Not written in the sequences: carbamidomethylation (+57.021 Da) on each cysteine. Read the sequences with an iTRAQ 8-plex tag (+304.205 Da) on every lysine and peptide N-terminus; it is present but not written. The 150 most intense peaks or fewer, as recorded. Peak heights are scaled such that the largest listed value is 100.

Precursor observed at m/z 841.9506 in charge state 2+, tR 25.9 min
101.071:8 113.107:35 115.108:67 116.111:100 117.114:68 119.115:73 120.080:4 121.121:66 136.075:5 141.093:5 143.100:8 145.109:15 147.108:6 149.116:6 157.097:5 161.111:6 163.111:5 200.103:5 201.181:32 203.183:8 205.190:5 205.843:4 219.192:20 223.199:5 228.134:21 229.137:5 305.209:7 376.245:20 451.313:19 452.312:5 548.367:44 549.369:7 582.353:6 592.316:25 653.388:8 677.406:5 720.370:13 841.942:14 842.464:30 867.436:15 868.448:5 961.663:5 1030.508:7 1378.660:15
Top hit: ATDQFYAMK
How sure: confident, 99%
Modified residues: only the fixed ones; Chemical formula: C62[13C]14H119N17[15N]2O21S; Theoretical neutral mass: 1681.8959 Da; Precursor mass error: -5.5 ppm; Matched intensity: 67%; Cleavages seen: 7 of 8; Protein: cAMP-dependent protein kinase (A0A5B8IM13); Organism: Ctenopharyngodon idella; Precursor neutral mass: 1681.887 Da; Residues the ladder does not order: T2-D3
Fragment annotation: 101.071 imm(Q) | 113.107 tag reporter | 115.108 tag reporter | 116.111 tag reporter | 117.114 tag reporter | 119.115 tag reporter | 121.121 tag reporter | 136.075 imm(Y) | 305.209 whole tag | 376.245 b1 | 451.313 y1 | 452.312 y1 13C | 582.353 y2 | 592.316 b3 | 653.388 y3 | 720.370 b4 | 841.942 prec++ | 867.436 b5 | 1030.508 b6

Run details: Protease for the digest: trypsin. Source instrument: Q Exactive.